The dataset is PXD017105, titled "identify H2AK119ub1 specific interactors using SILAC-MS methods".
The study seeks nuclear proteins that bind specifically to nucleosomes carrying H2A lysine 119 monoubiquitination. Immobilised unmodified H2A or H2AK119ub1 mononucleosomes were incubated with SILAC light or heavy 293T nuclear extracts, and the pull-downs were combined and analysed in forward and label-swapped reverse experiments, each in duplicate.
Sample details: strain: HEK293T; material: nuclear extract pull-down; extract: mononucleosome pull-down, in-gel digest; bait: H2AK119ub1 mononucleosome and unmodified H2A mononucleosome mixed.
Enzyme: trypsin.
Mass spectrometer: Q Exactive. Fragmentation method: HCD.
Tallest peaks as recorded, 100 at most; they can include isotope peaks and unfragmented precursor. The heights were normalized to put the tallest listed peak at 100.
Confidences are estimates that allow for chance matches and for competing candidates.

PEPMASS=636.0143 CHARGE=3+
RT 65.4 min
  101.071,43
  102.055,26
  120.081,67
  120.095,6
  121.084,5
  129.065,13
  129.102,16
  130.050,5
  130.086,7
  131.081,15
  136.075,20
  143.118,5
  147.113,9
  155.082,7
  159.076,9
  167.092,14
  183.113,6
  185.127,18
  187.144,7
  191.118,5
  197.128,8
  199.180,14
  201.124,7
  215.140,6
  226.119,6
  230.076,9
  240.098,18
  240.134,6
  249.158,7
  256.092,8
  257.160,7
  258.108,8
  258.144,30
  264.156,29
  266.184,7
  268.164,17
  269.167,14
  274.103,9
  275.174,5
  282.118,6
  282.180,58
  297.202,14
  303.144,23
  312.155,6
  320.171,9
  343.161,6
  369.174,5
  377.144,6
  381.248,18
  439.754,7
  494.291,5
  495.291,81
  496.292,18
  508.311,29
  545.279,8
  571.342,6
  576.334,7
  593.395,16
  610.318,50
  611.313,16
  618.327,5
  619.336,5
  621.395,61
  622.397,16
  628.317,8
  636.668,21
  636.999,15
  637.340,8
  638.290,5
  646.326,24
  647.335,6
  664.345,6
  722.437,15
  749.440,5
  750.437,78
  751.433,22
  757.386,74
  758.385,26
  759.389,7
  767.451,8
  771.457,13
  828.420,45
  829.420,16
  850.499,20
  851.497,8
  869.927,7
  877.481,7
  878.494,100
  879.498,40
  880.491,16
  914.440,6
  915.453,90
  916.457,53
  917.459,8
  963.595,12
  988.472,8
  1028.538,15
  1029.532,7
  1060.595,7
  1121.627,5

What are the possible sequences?
VR[+10.0083]ELLEQISAFDNVPR[+10.0083]
Conf.: 99%

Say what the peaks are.
Imm-Q 101.071
Imm-E 102.055
Imm-F 120.081
Imm-F M+1 121.084
int(SA-CO) 131.081
int(SA) 159.076
int(IS-H2O) 183.113
y1 185.127
int(VP) 197.128
int(IS) 201.124
int(DN) 230.076
int(EQ-H2O) 240.098
b2-NH3 249.158
int(EQ) 258.108
b2 266.184
y2 282.180
int(FDN) 377.144
y3 381.248
b7++ 439.754
y4 495.291
y4 M+1 496.292
b4 508.311
y5 610.318
b5 621.395
b5 M+1 622.397
b6 750.437
y6 757.386
y6 M+1 758.385
y6 M+2 759.389
y7 828.420
y7 M+1 829.420
a7 850.499
a7 M+1 851.497
b7 878.494
b7 M+1 879.498
y8 915.453
y8 M+1 916.457
y8 M+2 917.459
y9 1028.538
y9 M+1 1029.532
b9-H2O 1060.595

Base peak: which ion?
m/z 878.494 = b7; the first 7 residues (VRELLEQ), charge 1+.

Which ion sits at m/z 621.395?
The signal at m/z 621.395 corresponds to b5, namely the first 5 residues (VRELL), charge 1+.

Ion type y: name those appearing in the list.
y1, y2, y3, y4, y5, y6, y7, y8 and y9.

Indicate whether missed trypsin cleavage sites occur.
There are none.